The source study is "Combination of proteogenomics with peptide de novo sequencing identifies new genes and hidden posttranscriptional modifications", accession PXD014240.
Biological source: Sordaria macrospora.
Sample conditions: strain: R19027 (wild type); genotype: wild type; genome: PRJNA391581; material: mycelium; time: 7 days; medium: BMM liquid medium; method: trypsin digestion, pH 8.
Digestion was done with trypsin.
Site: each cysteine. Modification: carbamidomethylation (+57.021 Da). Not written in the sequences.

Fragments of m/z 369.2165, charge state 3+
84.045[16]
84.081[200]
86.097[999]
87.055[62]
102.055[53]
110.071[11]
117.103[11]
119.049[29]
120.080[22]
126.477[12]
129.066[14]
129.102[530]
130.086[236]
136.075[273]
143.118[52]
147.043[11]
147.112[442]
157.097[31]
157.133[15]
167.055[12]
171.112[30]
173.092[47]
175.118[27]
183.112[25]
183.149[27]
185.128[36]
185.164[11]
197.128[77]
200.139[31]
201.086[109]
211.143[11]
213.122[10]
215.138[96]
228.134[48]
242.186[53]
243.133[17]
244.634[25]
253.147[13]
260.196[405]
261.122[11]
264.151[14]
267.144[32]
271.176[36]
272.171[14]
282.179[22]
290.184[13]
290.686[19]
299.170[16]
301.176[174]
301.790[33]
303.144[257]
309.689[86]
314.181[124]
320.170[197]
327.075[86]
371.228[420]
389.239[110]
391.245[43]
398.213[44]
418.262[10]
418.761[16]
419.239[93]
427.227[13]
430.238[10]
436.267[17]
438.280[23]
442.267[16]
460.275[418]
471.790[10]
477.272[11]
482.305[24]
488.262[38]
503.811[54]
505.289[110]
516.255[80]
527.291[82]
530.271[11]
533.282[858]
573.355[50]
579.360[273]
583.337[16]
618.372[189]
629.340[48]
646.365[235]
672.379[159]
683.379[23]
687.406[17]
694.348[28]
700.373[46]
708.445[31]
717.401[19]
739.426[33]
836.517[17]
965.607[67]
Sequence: YRVNLAEIK, very strong, 99%
Chemical formula: C50H84N14O14
Calculated monoisotopic mass: 1104.6291 Da
Backbone bonds with an ion: 8 of 8
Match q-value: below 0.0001
From protein: Heterokaryon incompatibility domain-containing protein (SMACR_08522, A0A8S8ZHQ2)
Order taken from the database: none
Ion assignments: 84.05 imm. E-H2O, 84.08 imm. K-NH3, 86.10 imm. L/I, 87.06 imm. N, 102.06 imm. E, 129.10 y1-H2O, 130.09 y1-NH3, 136.08 imm. Y, 147.11 y1, 157.13 int. LA-CO, 173.09 int. AE-CO, 185.13 int. LA, 200.14 int. NL-CO, 201.09 int. AE, 215.14 int. EI-CO, 228.13 int. NL, 242.19 y2-H2O, 243.13 int. EI, 260.20 y2, 267.14 b4++, 299.17 int. NLA, 303.14 b2-NH3, 320.17 b2, 371.23 y3-H2O, 389.24 y3, 391.25 a3, 419.24 b3, 442.27 y4-H2O, 460.28 y4, 471.79 y8++, 505.29 a4, 516.26 b4-NH3, 533.28 b4, 573.36 y5, 618.37 a5, 629.34 b5-NH3, 646.37 b5, 687.41 y6, 700.37 b6-NH3, 717.40 b6